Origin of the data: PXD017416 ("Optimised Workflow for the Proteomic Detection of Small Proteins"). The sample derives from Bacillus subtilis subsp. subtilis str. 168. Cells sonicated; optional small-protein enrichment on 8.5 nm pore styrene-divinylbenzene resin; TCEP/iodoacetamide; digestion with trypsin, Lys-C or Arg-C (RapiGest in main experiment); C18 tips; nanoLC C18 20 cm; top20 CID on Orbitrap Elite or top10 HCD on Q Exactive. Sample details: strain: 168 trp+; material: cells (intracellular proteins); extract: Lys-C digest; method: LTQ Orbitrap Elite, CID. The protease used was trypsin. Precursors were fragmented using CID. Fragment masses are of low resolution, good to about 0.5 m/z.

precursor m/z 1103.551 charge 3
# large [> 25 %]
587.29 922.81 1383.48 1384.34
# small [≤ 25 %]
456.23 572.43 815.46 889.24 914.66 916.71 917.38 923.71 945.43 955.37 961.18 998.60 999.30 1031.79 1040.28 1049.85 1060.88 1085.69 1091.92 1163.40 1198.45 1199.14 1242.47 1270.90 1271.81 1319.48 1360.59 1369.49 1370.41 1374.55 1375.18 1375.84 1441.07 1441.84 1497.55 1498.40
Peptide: ESVLDPQGSAVQHALHSMTYNEVQDVRIGK
Reliability: highly likely
Monoisotopic mass: 3307.6255 Da
Cleavages seen: 12 of 29
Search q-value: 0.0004
Protein: Phosphoribosylformylglycinamidine synthase subunit PurS (purS, P12049)
Position in protein: 12-41
Species: Bacillus subtilis
Precursor neutral mass: 3307.631 Da
Interpreted peaks: {"1383.48": "y25 2+", "922.81": "y25 3+", "1441.07": "y26 2+", "1270.90": "y23 2+", "572.43": "y5", "998.60": "y27 3+ or b27 3+", "916.71": "y25-H2O 3+", "1374.55": "y25-H2O 2+ or y25-NH3 2+", "456.23": "y4-NH3", "1497.55": "y27 2+", "1242.47": "y22 2+", "889.24": "y15 2+", "1049.85": "y18 2+", "1163.40": "y20 2+", "914.66": "y8", "945.43": "y16 2+", "815.46": "y7"}